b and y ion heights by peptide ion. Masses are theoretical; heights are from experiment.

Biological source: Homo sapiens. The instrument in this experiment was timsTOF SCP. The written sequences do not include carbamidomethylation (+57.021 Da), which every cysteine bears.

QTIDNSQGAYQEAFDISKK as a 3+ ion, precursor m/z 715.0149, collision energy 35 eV
mz[230.11] = 5025 "b2"
mz[275.21] = 3942 "y2"
mz[343.20] = 3447 "b3"
mz[362.24] = 4925 "y3"
mz[404.73] = 6894 "y7++"
mz[458.22] = 2414 "b4"
mz[469.25] = 4286 "y8++"
mz[475.32] = 6750 "y4"
mz[533.28] = 5664 "y9++"
mz[572.27] = 1083 "b5"
mz[590.35] = 5417 "y5"
mz[614.81] = 5664 "y10++"
mz[650.33] = 7189 "y11++"
mz[659.30] = 5222 "b6"
mz[678.84] = 5072 "y12++"
mz[737.42] = 5861 "y6"
mz[742.87] = 4581 "y13++"
mz[786.39] = 3497 "y14++"
mz[787.36] = 3103 "b7"
mz[808.46] = 8322 "y7"
mz[843.41] = 4186 "y15++"
mz[844.38] = 2364 "b8"
mz[900.92] = 3153 "y16++"
mz[915.42] = 3644 "b9"
mz[937.50] = 10000 "y8"
mz[957.47] = 3053 "y17++"
mz[1007.99] = 5811 "y18++"
mz[1078.48] = 3447 "b10"
mz[1228.62] = 2807 "y10"
mz[1299.66] = 2414 "y11"
mz[1356.68] = 3892 "y12"
mz[1406.62] = 1724 "b13"

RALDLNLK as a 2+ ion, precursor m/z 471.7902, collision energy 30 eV
mz[260.20] = 713 "y2"
mz[341.23] = 1296 "b3"
mz[374.24] = 1449 "y3"
mz[456.26] = 10000 "b4"
mz[487.32] = 1682 "y4"
mz[569.34] = 4438 "b5"
mz[602.35] = 1495 "y5"
mz[683.38] = 5806 "b6"
mz[796.47] = 1613 "b7"

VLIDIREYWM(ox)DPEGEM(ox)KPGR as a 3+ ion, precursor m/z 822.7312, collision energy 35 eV
mz[326.24] = 4211 "b3"
mz[329.19] = 6841 "y3"
mz[441.27] = 5703 "b4"
mz[457.29] = 4036 "y4"
mz[501.78] = 10000 "b8++"
mz[508.75] = 5615 "y9++"
mz[566.26] = 8423 "y10++"
mz[604.32] = 8857 "y5"
mz[668.34] = 789 "b10++"
mz[732.82] = 8770 "y12++"
mz[790.39] = 6929 "y7"
mz[814.35] = 8071 "y13++"
mz[838.90] = 2106 "b13++"
mz[1002.56] = 6841 "b8"
mz[1016.48] = 8071 "y9"
mz[1127.52] = 6577 "y18++"

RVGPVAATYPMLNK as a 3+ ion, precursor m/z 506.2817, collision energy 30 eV
mz[256.18] = 2925 "b2"
mz[261.16] = 1324 "y2"
mz[290.68] = 3674 "b6++"
mz[301.67] = 4050 "y5++"
mz[313.20] = 2275 "b3"
mz[326.20] = 4524 "b7++"
mz[374.24] = 2275 "y3"
mz[383.20] = 3174 "y6++"
mz[410.25] = 2876 "b4"
mz[505.28] = 4800 "y4"
mz[506.78] = 2625 "b10++"
mz[509.32] = 4524 "b5"
mz[554.30] = 475 "y10++"
mz[572.30] = 1875 "b11++"
mz[580.36] = 7500 "b6"
mz[602.33] = 10000 "y5"
mz[651.39] = 3899 "b7"
mz[752.44] = 1324 "b8"
mz[765.40] = 1899 "y6"
mz[866.44] = 1050 "y7"
mz[915.50] = 2700 "b9"
mz[937.48] = 350 "y8"

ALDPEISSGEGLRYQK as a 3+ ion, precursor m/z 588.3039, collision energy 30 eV
mz[300.16] = 7178 "b3"
mz[438.23] = 3970 "y3"
mz[562.79] = 7939 "y10++"
mz[594.34] = 5879 "y4"
mz[619.33] = 7178 "y11++"
mz[683.85] = 9922 "y12++"
mz[732.38] = 10000 "y13++"
mz[764.44] = 4275 "y6"
mz[789.89] = 3894 "y14++"
mz[893.48] = 4656 "y7"
mz[950.51] = 5342 "y8"
mz[1237.65] = 4275 "y11"

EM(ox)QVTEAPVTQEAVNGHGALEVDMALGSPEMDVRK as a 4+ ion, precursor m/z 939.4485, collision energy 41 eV
mz[277.09] = 4719 "b2"
mz[402.28] = 5361 "y3"
mz[405.14] = 6719 "b3"
mz[437.73] = 5762 "y7++"
mz[504.21] = 6079 "b4"
mz[517.31] = 3359 "y4"
mz[601.81] = 6719 "y11++"
mz[648.35] = 6001 "y5"
mz[724.85] = 6958 "y13++"
mz[734.30] = 9360 "b6"
mz[805.34] = 4800 "b7"
mz[961.48] = 4241 "y8"
mz[1230.57] = 10000 "b11"

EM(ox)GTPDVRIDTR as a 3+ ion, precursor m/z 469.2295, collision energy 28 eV
mz[276.17] = 3938 "y2"
mz[277.09] = 1014 "b2"
mz[334.11] = 1619 "b3"
mz[380.23] = 3213 "y6++"
mz[391.19] = 3745 "y3"
mz[435.15] = 1619 "b4"
mz[437.74] = 2996 "y7++"
mz[486.27] = 10000 "y8++"
mz[504.28] = 1619 "y4"
mz[508.25] = 459 "b9++"
mz[536.79] = 2632 "y9++"
mz[565.30] = 4951 "y10++"
mz[638.82] = 1208 "y11++"
mz[660.38] = 870 "y5"

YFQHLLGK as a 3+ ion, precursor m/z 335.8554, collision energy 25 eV
mz[204.13] = 10000 "y2"
mz[317.22] = 7373 "y3"
mz[430.30] = 7749 "y4"
mz[567.36] = 6250 "y5"
mz[695.42] = 5000 "y6"

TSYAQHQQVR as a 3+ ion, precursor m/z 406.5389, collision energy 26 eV
mz[334.19] = 8203 "y5++"
mz[398.21] = 718 "y6++"
mz[402.25] = 3174 "y3"
mz[423.19] = 3833 "b4"
mz[515.26] = 6465 "y8++"
mz[522.25] = 10000 "b9++"
mz[530.30] = 2815 "y4"
mz[558.78] = 6587 "y9++"
mz[667.36] = 6528 "y5"
mz[866.46] = 1437 "y7"

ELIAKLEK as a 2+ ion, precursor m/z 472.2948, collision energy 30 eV
mz[243.13] = 4492 "b2"
mz[356.22] = 5508 "b3"
mz[389.24] = 4277 "y3"
mz[517.33] = 3796 "y4"
mz[555.35] = 6362 "b5"
mz[588.37] = 6147 "y5"
mz[701.46] = 10000 "y6"
mz[797.48] = 3635 "b7"
mz[814.54] = 4758 "y7"

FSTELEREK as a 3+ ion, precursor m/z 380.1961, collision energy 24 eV
mz[337.70] = 8423 "y5++"
mz[402.22] = 3577 "y6++"
mz[432.26] = 5332 "y3"
mz[496.26] = 10000 "y8++"
mz[561.30] = 5635 "y4"
mz[674.38] = 4424 "y5"
mz[803.43] = 3879 "y6"
mz[863.43] = 5210 "b7"

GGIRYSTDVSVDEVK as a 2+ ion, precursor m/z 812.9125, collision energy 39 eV
mz[246.18] = 6860 "y2"
mz[375.22] = 10000 "y3"
mz[490.25] = 5913 "y4"
mz[547.30] = 6860 "b5"
mz[676.35] = 4963 "y6"
mz[735.38] = 7446 "b7"
mz[775.42] = 4526 "y7"
mz[850.41] = 3940 "b8"
mz[890.45] = 3213 "y8"
mz[949.47] = 4233 "b9"
mz[1036.51] = 1460 "b10"
mz[1078.53] = 3213 "y10"